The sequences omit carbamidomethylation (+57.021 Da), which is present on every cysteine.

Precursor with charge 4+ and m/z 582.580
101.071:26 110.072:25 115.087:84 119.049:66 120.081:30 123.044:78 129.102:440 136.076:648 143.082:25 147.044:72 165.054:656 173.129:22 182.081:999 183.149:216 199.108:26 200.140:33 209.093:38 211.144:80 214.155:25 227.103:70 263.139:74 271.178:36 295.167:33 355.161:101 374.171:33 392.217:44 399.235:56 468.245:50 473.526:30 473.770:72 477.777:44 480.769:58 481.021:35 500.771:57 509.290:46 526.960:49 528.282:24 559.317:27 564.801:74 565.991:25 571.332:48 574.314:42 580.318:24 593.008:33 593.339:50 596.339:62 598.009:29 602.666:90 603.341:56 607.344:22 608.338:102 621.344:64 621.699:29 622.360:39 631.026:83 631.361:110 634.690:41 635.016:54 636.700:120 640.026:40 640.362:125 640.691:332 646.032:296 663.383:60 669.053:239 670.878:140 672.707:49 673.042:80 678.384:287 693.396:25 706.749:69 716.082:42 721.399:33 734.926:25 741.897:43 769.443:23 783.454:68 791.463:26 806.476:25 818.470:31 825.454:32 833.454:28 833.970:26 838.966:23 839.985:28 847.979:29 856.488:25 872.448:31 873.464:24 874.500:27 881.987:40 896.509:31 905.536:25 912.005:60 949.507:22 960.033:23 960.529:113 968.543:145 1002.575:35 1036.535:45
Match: AAKQEESKKQLVKPEQLPIY (prob. 0.99)
Molecular formula: C105H175N27O32
Measured neutral mass: 2326.291 Da
Order taken from the database: E6-K8
Labelled peaks:
ion	m/z
y1	182.081
y2	295.167
y3	392.217
b2	143.082
b3	271.178
b4	399.235
b5	528.282
b8	872.448
b9++	500.771
b10++	564.801
b11++	621.344
b12++	670.878
b13++	734.926
b14++	783.454
b15++	847.979
b16++	912.005
b16+++	608.338
b17++	968.543
b17+++	646.032
b18+++	678.384
b19+++	716.082
b15-H2O++	838.966
b17-NH3++	960.033
a2	115.087
internal PEQ	355.161
internal PEQL	468.245
Imm-Q	101.071
Imm-Y	136.076

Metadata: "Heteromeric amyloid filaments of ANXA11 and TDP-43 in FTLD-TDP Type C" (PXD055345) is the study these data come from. Species: Homo sapiens. Sample conditions: material: prefrontal cortex, sarkosyl-insoluble filament extract; clinical group: FTLD-TDP type C; extract: sarkosyl-insoluble, chymotrypsin digest; fraction: 4. Digestion of the proteins employed chymotrypsin. Note that the data were acquired on Q Exactive Plus with HCD fragmentation.